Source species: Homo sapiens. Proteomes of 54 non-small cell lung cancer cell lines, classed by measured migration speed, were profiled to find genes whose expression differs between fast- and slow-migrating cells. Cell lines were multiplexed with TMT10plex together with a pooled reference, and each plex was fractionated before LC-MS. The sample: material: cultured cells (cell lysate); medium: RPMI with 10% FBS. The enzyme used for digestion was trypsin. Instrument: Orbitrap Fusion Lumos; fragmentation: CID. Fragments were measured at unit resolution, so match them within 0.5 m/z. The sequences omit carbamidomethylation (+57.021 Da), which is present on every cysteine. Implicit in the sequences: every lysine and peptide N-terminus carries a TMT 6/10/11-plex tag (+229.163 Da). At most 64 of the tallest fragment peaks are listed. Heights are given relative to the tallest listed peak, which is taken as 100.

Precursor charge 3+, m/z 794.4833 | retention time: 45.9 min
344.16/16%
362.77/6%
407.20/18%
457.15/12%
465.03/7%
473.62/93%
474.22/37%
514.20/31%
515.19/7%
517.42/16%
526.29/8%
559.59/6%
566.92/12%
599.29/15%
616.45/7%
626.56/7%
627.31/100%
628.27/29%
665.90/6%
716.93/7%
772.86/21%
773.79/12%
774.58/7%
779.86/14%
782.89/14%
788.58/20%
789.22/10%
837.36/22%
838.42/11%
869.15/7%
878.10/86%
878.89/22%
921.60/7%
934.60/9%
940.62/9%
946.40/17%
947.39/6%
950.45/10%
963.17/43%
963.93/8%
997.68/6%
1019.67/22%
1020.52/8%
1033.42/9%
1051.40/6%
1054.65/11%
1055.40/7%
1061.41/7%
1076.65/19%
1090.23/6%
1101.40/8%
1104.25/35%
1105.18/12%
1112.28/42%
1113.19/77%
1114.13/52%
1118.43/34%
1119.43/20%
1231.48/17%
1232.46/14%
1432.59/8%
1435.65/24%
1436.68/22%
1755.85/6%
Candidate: NLGIPIITVLGDSKNNVR 99%
Mods: only the fixed ones | Formula: C100[13C]8H187N27[15N]2O30 | Monoisotopic mass: 2380.4208 Da | Intensity explained: 66% | Cleavages seen: 16 of 17 | Protein: Cytoskeleton-associated protein 5 (CKAP5, Q14008) | Position in protein: 941-958 | Protein's organism: Homo sapiens | Neutral mass: 2380.428 Da | Residues whose order the peaks leave open: S13-K14
Fragment matches: 946.40 is y6 | 473.62 is y6++ | 1061.41 is y7 | 1118.43 is y8 | 559.59 is y8++ | 1231.48 is y9 | 616.45 is y9++ | 665.90 is y10++ | 772.86 is y12++ | 878.10 is y14++ | 934.60 is y15++ | 963.17 is y16++ | 1019.67 is y17++ | 344.16 is b1 | 457.15 is b2 | 514.20 is b3 | 627.31 is b4 | 362.77 is b5++ | 837.36 is b6 | 950.45 is b7 | 1051.40 is b8 | 526.29 is b8++ | 1435.65 is b12 | 940.62 is b14++ | 997.68 is b15++ | 1054.65 is b16++ | 1104.25 is b17++ | 1101.40 is y8-NH3 | 1033.42 is b8-H2O | 566.92 is b9-H2O++ | 599.29 is a4 | 788.58 is p-H2O+++ | 515.19 is b3 13C | 628.27 is b4 13C | 838.42 is b6 13C | 947.39 is y6 13C | 1119.43 is y8 13C | 1232.46 is y9 13C | 1436.68 is b12 13C